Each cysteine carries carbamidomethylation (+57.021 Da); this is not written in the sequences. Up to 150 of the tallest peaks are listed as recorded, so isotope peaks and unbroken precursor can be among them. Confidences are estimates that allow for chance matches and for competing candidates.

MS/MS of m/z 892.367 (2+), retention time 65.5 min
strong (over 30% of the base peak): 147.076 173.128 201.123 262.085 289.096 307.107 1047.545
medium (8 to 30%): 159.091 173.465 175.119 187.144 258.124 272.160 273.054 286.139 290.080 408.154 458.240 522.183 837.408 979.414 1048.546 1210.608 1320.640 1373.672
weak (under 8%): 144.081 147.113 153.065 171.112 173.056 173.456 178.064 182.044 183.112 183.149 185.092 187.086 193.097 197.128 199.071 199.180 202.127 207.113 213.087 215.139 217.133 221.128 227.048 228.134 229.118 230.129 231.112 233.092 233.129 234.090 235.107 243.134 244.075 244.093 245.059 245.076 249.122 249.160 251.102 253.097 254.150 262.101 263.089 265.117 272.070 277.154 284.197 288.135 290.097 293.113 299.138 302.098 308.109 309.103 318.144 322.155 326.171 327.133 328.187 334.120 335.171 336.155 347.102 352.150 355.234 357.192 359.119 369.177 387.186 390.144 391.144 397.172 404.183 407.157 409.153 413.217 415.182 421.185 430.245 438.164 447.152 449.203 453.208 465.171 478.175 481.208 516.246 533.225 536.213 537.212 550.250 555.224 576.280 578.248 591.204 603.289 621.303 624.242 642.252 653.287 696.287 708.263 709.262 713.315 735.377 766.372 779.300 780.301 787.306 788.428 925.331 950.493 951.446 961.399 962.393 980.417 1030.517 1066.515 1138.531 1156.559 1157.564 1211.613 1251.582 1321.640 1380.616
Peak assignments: 147.076 [y1]; 307.107 [y2]; 408.154 [y3]; 555.224 [y4]; 642.252 [y5]; 201.123 [b2]; 272.160 [b3]; 458.240 [b4]; 621.303 [b5]; 979.414 [b8]; 289.096 [y2-H2O]; 290.080 [y2-NH3]; 390.144 [y3-H2O]; 537.212 [y4-H2O]; 624.242 [y5-H2O]; 787.306 [y6-H2O]; 183.112 [b2-H2O]; 254.150 [b3-H2O]; 603.289 [b5-H2O]; 961.399 [b8-H2O]; 962.393 [b8-NH3]; 173.128 [a2]; 430.245 [a4]; 318.144 [int(SFT-H2O)]; 336.155 [int(SFT)]; 357.192 [int(VAW)]; 359.119 [int(DNE)]; 391.144 [int(FTC-H2O)]; 407.157 [int(NEY)]; 409.153 [int(FTC)]; 421.185 [int(AWY)]; 522.183 [int(YDNE)]; 536.213 [int(AWYD)]; 159.091 [W immonium]; 202.127 [b2 M+1]; 290.097 [y2-H2O M+1]; 308.109 [y2 M+1]; 980.417 [b8 M+1]
Putative IDs:
- TVAWYDNEYSFTCQ 99%
Mods: only the fixed ones
Formula: C80H106N18O27S
Calculated monoisotopic mass: 1782.7196 Da
Matched intensity: 41%
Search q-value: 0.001
Precursor neutral mass: 1782.719 Da
Termini: one end was not made by the enzyme
Residues whose order the peaks leave open: T1-V2, D6-E8

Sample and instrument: Protease used: trypsin. Fragmentation: HCD; instrument: Orbitrap Fusion.